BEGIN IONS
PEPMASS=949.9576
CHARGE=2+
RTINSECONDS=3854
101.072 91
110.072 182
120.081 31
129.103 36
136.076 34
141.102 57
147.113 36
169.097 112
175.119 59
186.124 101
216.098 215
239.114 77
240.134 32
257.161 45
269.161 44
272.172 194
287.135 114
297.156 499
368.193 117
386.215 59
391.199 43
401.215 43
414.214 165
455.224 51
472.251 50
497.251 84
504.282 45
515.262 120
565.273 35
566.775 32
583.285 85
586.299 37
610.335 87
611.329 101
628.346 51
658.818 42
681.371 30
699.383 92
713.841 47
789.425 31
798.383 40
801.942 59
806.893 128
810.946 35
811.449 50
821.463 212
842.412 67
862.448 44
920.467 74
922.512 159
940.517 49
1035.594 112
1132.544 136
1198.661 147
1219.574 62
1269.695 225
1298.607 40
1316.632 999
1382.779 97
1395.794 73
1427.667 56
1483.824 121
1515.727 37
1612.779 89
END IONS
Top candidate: SQAPAQPSPDMFQLEPR
Conf.: very strong
Mods: none
Theoretical neutral mass: 1897.8992 Da
Mass error: +0.7 ppm
Intensity explained: 55%
Cleavages seen: 12 of 16
Species: Homo sapiens
Observed mass: 1897.901 Da
Peaks accounted for:
101.072	immonium Q
120.081	immonium F
141.102	AP-CO internal
169.097	AP internal
175.119	y1
216.098	b2
240.134	APA internal
272.172	y2
287.135	b3
297.156	QAP internal
368.193	QAPA internal
401.215	y3
455.224	b5
565.273	b6-H2O
566.775	y9++
583.285	b6
658.818	y11++
713.841	y12-H2O++
789.425	y6
798.383	y14-NH3++
806.893	y14++
842.412	y15++
920.467	y7
1132.544	y9
1219.574	y10
1316.632	y11
1427.667	y12-NH3
1515.727	y13
1612.779	y14
Probably mixed in: IYHTIAYLTPLPQPNR, 2+, precursor 949.02. Ions: y3 386.215, b3 414.214, b4 515.262, y5 611.329, b5 628.346, b6 699.383, y7 821.463, b7 862.448, y8 922.512, y9 1035.594, y10 1198.661, y11 1269.695, y12 1382.779, y13 1483.824

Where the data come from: Species: Homo sapiens. Recorded for this sample: material: kidney tissue; method: LC-MS/MS, Q Exactive HF. Precursors were fragmented using HCD.